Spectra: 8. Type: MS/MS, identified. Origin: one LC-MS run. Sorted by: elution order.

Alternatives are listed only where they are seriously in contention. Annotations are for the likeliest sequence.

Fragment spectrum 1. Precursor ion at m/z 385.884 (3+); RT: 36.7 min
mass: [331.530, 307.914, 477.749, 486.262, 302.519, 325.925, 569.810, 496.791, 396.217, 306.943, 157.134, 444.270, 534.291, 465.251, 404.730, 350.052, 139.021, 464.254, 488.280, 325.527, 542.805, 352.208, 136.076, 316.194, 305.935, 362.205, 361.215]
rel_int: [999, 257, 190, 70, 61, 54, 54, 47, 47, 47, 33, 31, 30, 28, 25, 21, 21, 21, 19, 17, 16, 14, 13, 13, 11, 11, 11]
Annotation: y6++ (404.730), y7++ +Y (486.262), y8++ +L (542.805), y8+++ (362.205), b7++ (444.270), y6-NH3++ (396.217), y7-NH3++ (477.749), y8-NH3++ (534.291), a2+ (157.134), imm(Y) (136.076)
Sequence: ALYARRRSY (0.99)
Molecular formula: C51H82N18O13
Protein's organism: Homo sapiens

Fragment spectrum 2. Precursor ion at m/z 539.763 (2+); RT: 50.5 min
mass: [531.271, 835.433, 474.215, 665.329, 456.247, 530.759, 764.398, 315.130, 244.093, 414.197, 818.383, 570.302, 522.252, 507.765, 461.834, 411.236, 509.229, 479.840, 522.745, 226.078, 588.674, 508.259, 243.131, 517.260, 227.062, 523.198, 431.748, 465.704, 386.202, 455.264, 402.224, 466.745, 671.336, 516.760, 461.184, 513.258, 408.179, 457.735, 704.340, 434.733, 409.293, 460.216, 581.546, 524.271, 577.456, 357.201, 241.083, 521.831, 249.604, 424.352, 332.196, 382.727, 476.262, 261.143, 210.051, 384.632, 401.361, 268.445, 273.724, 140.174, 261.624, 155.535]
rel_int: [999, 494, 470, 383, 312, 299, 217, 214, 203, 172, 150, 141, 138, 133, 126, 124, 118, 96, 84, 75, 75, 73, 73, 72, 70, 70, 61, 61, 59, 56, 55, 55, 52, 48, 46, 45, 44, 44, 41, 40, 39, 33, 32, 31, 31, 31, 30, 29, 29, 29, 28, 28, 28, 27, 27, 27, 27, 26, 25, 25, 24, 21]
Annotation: y2+ +EI (261.143), y3+ +M[+15.9949] (408.179), y4+ +T (509.229), y5+ +R (665.329), y6+ +V (764.398), y7+ +A (835.433), b2+ +DQ (244.093), b3+ +A (315.130), b4+ +V (414.197), b5+ +R (570.302), b7+ +TM[+15.9949] (818.383), b8++ +E (474.215), y2-H2O+ (243.131), b8-NH3++ (465.704), a4+ (386.202), precursor-CH4SO++ (507.765), precursor-H2O++ (530.759)
Sequence: DQAVRTM[+15.9949]EI (0.99)
Molecular formula: C43H75N13O17S
Protein's organism: Homo sapiens

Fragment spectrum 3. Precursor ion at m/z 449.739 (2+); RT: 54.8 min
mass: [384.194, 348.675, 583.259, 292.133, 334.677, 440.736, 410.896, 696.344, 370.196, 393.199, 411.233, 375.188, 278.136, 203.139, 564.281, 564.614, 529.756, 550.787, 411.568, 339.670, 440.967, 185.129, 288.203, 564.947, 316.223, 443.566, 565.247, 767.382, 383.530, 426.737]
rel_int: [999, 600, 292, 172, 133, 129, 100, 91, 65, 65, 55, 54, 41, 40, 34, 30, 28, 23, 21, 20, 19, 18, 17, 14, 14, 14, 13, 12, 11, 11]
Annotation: y2+ +AL (203.139), y3+ +L (316.223), b5+ (583.259), b5++ (292.133), b6+ +L (696.344), b6++ (348.675), b7+ +A (767.382), b7++ (384.194), y2-H2O+ (185.129), b5-H2O+ (565.247), b6-H2O++ (339.670), b7-H2O++ (375.188), precursor-H2O++ (440.736)
Sequence: SRSDHLAL (0.90)
Molecular formula: C37H63N13O13

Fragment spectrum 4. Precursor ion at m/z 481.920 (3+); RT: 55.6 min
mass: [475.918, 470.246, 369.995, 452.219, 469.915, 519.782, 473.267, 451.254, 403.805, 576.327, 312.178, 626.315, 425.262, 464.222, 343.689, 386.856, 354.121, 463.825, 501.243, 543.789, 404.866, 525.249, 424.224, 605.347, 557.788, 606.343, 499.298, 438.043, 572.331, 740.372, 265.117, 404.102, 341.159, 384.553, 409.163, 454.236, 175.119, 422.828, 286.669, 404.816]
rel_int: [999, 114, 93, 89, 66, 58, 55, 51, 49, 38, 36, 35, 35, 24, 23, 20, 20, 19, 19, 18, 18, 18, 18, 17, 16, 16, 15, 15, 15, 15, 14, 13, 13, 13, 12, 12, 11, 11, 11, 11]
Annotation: y1+ +R (175.119), y2+ +H (312.178), y3+ +I (425.262), y4+ +F (572.331), y4++ (286.669), y5++ +N (343.689), y7++ +SK (451.254), y8++ +H (519.782), y9++ +I (576.327), y9+++ (384.553), b4-H2O+ (525.249), b6-H2O+ (740.372), b8-H2O++ (501.243), b9-H2O++ (557.788), b10-H2O++ (626.315), a2+ (265.117), precursor-H2O+++ (475.918)
Sequence: EYIHSKNFIHR (0.99)
Molecular formula: C66H98N20O17

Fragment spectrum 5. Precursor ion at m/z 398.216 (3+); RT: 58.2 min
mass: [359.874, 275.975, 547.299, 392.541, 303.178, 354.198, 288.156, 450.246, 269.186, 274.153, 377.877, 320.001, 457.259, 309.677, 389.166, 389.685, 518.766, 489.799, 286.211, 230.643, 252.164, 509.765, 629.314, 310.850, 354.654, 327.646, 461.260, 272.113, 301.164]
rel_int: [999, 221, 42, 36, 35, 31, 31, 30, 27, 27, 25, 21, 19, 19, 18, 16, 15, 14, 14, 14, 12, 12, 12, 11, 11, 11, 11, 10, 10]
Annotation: y3+ +AGR (303.178), y4+ +F (450.246), y5+ +P (547.299), y5++ (274.153), y8+++ +RRA (310.850), y9+++ +F (359.874), b4++ (288.156), b9++ (509.765), y8-NH3++ (457.259), b5-NH3+ (629.314), precursor-NH3+++ (392.541)
Sequence: DFRRAPFAGR (0.90)
Molecular formula: C53H81N19O13
Protein's organism: Homo sapiens

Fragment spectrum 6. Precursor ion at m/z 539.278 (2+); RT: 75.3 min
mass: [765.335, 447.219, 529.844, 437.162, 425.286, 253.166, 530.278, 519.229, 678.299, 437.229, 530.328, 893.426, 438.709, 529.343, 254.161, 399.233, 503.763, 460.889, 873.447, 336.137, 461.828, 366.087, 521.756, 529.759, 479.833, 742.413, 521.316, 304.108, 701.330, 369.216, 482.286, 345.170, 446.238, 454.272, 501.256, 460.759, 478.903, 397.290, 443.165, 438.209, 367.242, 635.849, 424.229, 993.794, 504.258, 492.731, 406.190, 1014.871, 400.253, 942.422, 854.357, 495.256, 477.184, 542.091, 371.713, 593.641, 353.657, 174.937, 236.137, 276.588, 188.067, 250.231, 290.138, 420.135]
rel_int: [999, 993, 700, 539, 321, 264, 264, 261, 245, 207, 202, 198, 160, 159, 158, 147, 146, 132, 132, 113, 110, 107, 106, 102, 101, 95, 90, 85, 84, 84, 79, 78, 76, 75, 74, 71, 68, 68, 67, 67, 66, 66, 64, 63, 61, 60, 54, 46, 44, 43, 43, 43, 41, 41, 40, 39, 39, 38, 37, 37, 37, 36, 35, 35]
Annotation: y2+ +MW (336.137), y5+ +ARD (678.299), y6+ +S (765.335), y7+ +K (893.426), y7++ (447.219), y8++ +L (503.763), b4+ (400.253), b7+ +ARD (742.413), b7++ (371.713), b8+ +M (873.447), b8++ (437.229), y7-H2O++ (438.209), y7-NH3++ (438.709), y8-NH3++ (495.256), b5-NH3+ (454.272), precursor-H2O++ (530.278)
Sequence: ALKSARDMW (0.99)
Molecular formula: C47H76N14O13S
Protein's organism: Homo sapiens

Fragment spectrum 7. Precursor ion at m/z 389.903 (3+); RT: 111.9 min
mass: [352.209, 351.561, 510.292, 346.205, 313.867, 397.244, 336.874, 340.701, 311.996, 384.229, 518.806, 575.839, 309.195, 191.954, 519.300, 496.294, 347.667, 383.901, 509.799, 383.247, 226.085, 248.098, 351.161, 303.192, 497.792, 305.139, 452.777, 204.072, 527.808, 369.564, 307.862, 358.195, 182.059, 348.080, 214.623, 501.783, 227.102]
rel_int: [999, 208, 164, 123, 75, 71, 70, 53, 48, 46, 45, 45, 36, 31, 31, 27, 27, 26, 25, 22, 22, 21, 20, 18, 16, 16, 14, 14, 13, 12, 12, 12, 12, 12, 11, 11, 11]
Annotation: y3+ +PEL (358.195), y8+++ (351.561), b3++ +DRR (214.623), b8++ (518.806), b5-NH3++ (340.701), b6-NH3++ (397.244), b8-H2O++ (509.799), b8-NH3++ (510.292), precursor-H2O+++ (383.901), precursor-NH3+++ (384.229)
Sequence: DRRLRIPEL (0.90)
Molecular formula: C50H90N18O14
Protein's organism: Homo sapiens

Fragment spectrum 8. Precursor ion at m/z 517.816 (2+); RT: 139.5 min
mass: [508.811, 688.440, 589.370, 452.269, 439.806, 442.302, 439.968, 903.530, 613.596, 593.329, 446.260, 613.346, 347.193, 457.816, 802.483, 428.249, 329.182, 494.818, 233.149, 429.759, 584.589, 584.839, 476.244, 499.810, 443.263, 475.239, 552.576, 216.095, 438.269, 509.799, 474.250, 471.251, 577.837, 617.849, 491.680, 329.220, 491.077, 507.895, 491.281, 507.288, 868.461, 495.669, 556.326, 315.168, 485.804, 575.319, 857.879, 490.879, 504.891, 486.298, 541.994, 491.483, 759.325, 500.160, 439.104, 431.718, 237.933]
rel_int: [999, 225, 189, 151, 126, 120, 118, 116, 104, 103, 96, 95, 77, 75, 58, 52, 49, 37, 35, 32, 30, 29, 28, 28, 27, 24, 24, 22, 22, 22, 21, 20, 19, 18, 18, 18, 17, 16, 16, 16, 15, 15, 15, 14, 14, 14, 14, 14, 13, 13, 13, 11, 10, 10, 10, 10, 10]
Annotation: y2+ +TL (233.149), y3+ +N (347.193), y4+ +V (446.260), y5+ +F (593.329), b3+ +KSL (329.220), b4+ +L (442.302), b5+ +F (589.370), b6+ +V (688.440), b7+ +N (802.483), b8+ +T (903.530), b8++ (452.269), y3-H2O+ (329.182), y4-H2O+ (428.249), y5-H2O+ (575.319), b8-H2O++ (443.263), precursor-H2O++ (508.811), int(VNT) (315.168)
Sequence: KSLLFVNTL (0.99)
Molecular formula: C49H83N11O13
Protein's organism: Homo sapiens

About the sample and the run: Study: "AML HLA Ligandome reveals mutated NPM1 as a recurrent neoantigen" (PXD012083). Biological source: Homo sapiens. Proteolytic digestion was not part of the sample preparation. How were the ions fragmented? By CID.